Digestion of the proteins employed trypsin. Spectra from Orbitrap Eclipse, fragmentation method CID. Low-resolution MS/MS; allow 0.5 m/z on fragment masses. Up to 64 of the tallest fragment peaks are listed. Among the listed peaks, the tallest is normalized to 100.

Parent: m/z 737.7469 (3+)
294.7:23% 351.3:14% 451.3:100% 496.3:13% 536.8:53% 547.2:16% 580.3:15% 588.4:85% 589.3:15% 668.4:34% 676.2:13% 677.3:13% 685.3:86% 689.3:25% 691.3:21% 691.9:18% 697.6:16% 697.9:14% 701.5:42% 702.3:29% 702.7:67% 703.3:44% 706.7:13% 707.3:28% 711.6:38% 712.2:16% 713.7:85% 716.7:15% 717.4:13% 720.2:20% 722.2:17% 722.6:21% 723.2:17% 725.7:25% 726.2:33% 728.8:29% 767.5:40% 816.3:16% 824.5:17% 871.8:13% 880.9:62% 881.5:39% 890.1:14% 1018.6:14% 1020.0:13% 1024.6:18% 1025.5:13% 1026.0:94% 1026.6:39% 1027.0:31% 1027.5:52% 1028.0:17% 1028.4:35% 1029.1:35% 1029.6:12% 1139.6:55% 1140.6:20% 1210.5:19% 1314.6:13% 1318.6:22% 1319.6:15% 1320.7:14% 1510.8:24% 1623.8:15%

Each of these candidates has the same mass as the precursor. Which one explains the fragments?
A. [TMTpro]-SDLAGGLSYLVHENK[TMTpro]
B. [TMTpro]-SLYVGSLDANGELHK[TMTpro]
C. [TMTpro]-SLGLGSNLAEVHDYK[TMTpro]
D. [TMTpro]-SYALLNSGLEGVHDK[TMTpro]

(B)

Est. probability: 99%
Explained peaks: 451.3 [y1 +K[TMTpro]], 588.4 [y2 +H], 294.7 [y2^2+], 701.5 [y3 +L], 351.3 [y3^2+], 536.8 [y7^2+], 668.4 [b3 +[TMTpro]-SLY], 767.5 [b4 +V], 824.5 [b5 +G], 1024.6 [b7 +SL], 1139.6 [b8 +D], 1210.5 [b9 +A], 691.3 [b11^2+ +NG], 1510.8 [b12 +E], 1623.8 [b13 +L], 880.9 [b14^2+ +H], 589.3 [y2 M+1], 1025.5 [b7 M+1], 1140.6 [b8 M+1]